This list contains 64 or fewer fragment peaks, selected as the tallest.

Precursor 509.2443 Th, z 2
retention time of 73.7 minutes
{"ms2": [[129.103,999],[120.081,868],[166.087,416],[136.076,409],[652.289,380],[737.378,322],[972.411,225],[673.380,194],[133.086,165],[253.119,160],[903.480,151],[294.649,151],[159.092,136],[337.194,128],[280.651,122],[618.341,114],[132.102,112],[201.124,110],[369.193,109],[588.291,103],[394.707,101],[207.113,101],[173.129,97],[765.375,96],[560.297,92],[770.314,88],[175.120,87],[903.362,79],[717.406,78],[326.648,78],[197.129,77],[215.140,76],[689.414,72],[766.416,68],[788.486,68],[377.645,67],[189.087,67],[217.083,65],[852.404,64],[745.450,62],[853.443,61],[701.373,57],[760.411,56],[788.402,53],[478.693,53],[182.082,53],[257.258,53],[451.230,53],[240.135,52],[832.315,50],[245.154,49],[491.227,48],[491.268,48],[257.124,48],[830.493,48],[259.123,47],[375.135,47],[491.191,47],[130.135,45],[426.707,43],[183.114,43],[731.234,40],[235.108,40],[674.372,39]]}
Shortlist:
1. FSRGGM(ox)ISF: 95%
Mass error: -0.9 ppm
Bond coverage: 4 of 8
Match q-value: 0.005
Protein's organism: Homo sapiens
Observed mass: 1016.474 Da
Peak labels: 120.081 = Imm-F; 166.087 = y1; 207.113 = a2; 235.108 = b2; 253.119 = y2; 326.648 = b6 2+; 426.707 = b8 2+; 588.291 = b6-CH4SO; 652.289 = b6; 701.373 = b7-CH4SO; 737.378 = a7; 765.375 = b7; 788.402 = b8-CH4SO; 852.404 = b8

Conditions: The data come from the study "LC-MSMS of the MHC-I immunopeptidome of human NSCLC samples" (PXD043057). Source organism: Homo sapiens. Sample details: material: lung tumor tissue; clinical group: non-small cell lung carcinoma; extract: MHC class I immunoprecipitation (W6/32), eluted peptides. Which protease was used? None; the peptides were measured undigested. For these measurements the instrument was orbitrap.